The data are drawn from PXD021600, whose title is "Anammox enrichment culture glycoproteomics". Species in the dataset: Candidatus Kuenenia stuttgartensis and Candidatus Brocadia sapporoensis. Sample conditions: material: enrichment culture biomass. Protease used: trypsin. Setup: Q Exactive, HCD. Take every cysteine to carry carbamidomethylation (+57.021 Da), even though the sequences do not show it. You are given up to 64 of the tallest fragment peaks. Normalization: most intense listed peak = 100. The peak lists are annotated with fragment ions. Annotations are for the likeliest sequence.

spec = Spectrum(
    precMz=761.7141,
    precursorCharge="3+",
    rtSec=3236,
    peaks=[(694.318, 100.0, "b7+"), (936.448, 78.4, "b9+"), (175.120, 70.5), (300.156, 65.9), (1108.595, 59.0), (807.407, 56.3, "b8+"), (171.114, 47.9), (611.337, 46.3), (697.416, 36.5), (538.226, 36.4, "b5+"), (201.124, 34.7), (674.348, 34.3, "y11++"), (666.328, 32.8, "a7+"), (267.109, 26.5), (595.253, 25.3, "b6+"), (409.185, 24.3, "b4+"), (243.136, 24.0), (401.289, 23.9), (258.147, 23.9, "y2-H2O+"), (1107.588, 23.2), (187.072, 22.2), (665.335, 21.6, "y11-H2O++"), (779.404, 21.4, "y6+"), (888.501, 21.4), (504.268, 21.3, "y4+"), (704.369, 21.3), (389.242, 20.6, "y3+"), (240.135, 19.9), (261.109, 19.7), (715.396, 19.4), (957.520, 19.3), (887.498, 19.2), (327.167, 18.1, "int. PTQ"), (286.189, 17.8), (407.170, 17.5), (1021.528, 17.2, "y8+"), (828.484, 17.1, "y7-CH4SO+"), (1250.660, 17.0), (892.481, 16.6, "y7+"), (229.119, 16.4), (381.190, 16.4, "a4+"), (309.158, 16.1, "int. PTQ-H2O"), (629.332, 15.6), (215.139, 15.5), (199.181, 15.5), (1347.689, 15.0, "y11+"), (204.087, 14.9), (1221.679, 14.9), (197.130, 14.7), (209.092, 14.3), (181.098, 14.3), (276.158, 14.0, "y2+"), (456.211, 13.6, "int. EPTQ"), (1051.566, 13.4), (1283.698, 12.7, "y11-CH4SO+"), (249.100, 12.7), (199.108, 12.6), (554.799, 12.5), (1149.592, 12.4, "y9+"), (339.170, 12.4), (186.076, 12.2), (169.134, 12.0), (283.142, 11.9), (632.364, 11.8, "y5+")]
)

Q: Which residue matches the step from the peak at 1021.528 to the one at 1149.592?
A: The gap amounts to 128.064; the matching residue is glutamine (Q) at residue mass 128.059.

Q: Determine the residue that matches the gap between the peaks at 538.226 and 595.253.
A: That is a gap of 57.027, so it matches glycine (G) (residue mass 57.021).

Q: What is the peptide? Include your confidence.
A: AAEHEGVIEPTQELM(ox)KDIEK
Match confidence: 0.99
Looks chimeric with: LGELGYNKEDIIR (2+, m/z 760.41): b2+ 171.114, y1+ 175.120, b3+ 300.156, y3+ 401.289, y7+ 887.498, y9+ 1107.588